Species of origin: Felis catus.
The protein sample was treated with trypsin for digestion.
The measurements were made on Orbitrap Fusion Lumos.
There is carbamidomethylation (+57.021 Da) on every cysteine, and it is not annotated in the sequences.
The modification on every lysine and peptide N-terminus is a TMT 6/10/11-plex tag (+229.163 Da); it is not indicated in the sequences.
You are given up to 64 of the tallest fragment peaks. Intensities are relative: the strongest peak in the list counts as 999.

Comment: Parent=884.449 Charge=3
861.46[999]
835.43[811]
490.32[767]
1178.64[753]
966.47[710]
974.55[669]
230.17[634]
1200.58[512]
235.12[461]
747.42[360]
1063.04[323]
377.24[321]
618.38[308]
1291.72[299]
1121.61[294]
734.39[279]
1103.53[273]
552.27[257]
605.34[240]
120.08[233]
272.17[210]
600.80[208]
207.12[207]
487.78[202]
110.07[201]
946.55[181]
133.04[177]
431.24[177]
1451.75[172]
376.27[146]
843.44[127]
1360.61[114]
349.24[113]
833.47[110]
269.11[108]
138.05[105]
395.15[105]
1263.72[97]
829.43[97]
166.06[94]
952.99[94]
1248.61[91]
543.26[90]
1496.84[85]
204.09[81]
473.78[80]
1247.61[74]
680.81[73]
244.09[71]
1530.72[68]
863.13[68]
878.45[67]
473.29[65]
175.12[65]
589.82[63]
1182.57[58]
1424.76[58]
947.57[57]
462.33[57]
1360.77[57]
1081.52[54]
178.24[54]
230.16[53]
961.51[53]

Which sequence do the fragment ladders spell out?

The 3+ precursor ion, m/z 884.449, has neutral mass 2650.325 Da.

With water plus a proton (19.018) as the starting point, the y ladder from the C-terminus reads:
y1 376.27: +357.25 = K(+229.16)
y3 605.34: +229.07 = a gap that may be D + N (this step gives no order)
y4 734.39: +129.05 = E
y5 835.43: +101.04 = T
y6 966.47: +131.04 = M
y7 1103.53: +137.06 = H
y8 1200.58: +97.05 = P
y9 1360.61: +160.03 = C(+57.02)
y11 1530.72: +170.11 = a gap that may be A + V, or G + L/I (this step gives no order)
Between the last y ion and the whole peptide (MH+): 1120.61 = a gap that this step does not resolve

In the b series, reading runs from the N-terminus and begins at a proton (1.007):
b1 377.24: +376.23 = F with the terminal +229.16
b2 490.32: +113.08 = L/I
b3 618.38: +128.06 = Q
b4 747.42: +129.04 = E
b5 861.46: +114.04 = N
b6 974.55: +113.09 = L/I
b7 1121.61: +147.06 = F
b8 1178.64: +57.03 = G
b9 1291.72: +113.08 = L/I
b10 1451.75: +160.03 = C(+57.02)

Result: FLQENLFGLCPHMTE[gap 229.07]K, incomplete where a mass is shown. I and L are not distinguished.

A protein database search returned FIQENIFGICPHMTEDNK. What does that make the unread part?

The gap of 229.07 is DN, calculated 229.070.
Its calculated mass is 2650.329 Da, and the precursor gives 2650.325.

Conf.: 99%
Fragment ions:
110.07: immonium H
120.08: immonium F
133.04: immonium C(cam)
207.12: internal-PH-28
230.17: intact tag
235.12: internal-PH
244.09: internal-EN
269.11: internal-HM
349.24: a1
376.27: y1
377.24: b1
395.15: internal-CPH
462.33: a2
473.29: y2-17
490.32: b2
543.26: y7-18^2
552.27: y7^2
600.80: y8^2
605.34: y3
618.38: b3
680.81: y9^2
734.39: y4
747.42: b4
833.47: a5
835.43: y5
843.44: b12^2
861.46: b5
946.55: a6
966.47: y6
974.55: b6
1081.52: b16^2
1103.53: y7
1121.61: b7
1178.64: b8
1182.57: y8-18
1200.58: y8
1263.72: a9
1291.72: b9
1360.61: y9
1451.75: b10
1530.72: y11